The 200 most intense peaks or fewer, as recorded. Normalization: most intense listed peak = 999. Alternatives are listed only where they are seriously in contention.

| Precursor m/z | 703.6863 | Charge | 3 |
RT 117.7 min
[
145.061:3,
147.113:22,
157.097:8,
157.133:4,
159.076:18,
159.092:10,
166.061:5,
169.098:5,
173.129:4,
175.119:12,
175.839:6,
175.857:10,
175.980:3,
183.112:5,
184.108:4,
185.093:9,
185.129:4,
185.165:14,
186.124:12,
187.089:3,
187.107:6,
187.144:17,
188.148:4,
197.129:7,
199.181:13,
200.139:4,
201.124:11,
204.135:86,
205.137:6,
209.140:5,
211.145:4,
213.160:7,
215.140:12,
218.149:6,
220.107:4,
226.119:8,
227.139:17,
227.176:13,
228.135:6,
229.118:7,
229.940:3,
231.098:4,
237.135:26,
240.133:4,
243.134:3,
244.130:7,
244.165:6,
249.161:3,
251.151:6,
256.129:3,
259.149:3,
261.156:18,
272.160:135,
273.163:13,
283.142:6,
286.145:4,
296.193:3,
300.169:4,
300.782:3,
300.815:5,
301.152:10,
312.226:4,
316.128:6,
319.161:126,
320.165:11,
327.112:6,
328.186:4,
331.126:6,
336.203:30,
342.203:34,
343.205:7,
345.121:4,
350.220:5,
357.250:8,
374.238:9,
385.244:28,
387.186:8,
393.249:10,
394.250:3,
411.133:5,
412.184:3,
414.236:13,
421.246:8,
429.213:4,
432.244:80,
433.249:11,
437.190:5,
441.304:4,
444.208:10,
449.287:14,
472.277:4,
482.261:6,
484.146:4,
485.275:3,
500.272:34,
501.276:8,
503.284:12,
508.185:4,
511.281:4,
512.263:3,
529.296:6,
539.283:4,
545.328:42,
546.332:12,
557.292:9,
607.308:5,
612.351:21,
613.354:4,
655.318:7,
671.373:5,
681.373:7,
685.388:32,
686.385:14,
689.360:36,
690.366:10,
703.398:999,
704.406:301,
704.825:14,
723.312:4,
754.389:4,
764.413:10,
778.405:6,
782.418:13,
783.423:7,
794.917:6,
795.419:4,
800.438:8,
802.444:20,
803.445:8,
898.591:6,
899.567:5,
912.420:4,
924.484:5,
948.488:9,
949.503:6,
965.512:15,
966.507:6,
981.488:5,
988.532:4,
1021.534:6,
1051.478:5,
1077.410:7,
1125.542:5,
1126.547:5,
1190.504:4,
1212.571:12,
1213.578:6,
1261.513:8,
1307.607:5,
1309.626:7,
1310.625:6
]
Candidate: VHVLYSTPSC(cam)YLWELNK - 0.99
PTMs: carbamidomethylation on C10
Precursor mass error: -1.4 ppm
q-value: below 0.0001
Protein's organism: Rattus norvegicus
Ion assignments:
* 147.113 = y1
* 159.092 = imm W
* 209.140 = a2
* 237.135 = b2
* 244.130 = y2-NH3
* 261.156 = y2
* 327.112 = PSC(cam)-H2O internal
* 336.203 = b3
* 345.121 = PSC(cam) internal
* 350.220 = HVL internal
* 374.238 = y3
* 411.133 = SC(cam)Y internal
* 429.213 = LWE internal
* 449.287 = b4
* 485.275 = y4-H2O
* 503.284 = y4
* 508.185 = PSC(cam)Y internal
* 612.351 = b5
* 613.354 = b5 13C
* 655.318 = y10(2+)
* 681.373 = b6-H2O
* 689.360 = y5
* 690.366 = y5 13C
* 782.418 = b7-H2O
* 783.423 = b7-H2O 13C
* 800.438 = b7
* 802.444 = y6
* 803.445 = y6 13C
* 948.488 = y7-NH3
* 965.512 = y7
* 966.507 = y7 13C
* 1125.542 = y8
* 1126.547 = b10-H2O
* 1212.571 = y9
* 1213.578 = y9 13C
* 1307.607 = b11
* 1309.626 = y10
* 1310.625 = y10 13C

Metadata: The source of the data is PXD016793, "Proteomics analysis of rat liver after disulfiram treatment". Sample source (organism): Rattus norvegicus. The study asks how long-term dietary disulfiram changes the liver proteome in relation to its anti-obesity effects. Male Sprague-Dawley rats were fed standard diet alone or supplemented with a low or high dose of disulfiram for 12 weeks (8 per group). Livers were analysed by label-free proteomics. Sample conditions: strain: Sprague-Dawley; material: liver; treatment: none (standard diet alone); dose: 0 mg/kg body weight; medium: standard diet; time: 12 weeks. Enzyme used for proteolysis: trypsin. Mass spectrometer Q Exactive, fragmentation HCD.